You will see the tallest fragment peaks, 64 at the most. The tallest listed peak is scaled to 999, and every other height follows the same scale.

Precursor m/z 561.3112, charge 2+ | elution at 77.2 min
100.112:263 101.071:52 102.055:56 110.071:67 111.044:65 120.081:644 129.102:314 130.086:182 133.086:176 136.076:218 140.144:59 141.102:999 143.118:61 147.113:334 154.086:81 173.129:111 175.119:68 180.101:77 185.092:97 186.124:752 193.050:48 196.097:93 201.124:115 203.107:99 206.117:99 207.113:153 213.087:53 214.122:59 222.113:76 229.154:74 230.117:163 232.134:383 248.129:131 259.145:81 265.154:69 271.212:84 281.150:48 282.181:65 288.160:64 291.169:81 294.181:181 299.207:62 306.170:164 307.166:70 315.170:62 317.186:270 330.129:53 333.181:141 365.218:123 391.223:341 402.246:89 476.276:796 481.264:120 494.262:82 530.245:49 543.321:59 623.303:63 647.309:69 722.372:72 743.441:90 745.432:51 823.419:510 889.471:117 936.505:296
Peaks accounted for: 147.113 = y(1); 294.181 = y(2); 365.218 = y(3); 494.262 = y(4); 623.303 = y(5); 722.372 = y(6); 823.419 = y(7); 936.505 = y(8); 186.124 = b(1); 299.207 = b(2); 129.102 = y(1)-H2O; 130.086 = y(1)-NH3; 282.181 = b(2)-NH3; 306.170 = b(5)-NH3^2+; 271.212 = a(2); 330.129 = int EEA; 102.055 = imm E; 120.081 = imm F
Candidates:
1. (cam)-KLTVEEAFK | 0.80
2. K(cam)LTVEEAFK | 0.05
Positional isomers that this scan does not fully resolve.
Measured neutral mass: 1120.608 Da

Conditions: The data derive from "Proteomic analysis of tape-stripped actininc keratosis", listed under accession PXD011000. The sample analysed here came from Homo sapiens. The sample: material: skin stratum corneum (tape strip); clinical group: actinic keratosis lesion. Proteins were digested with trypsin. Fragment spectra were generated by HCD and measured on Q Exactive.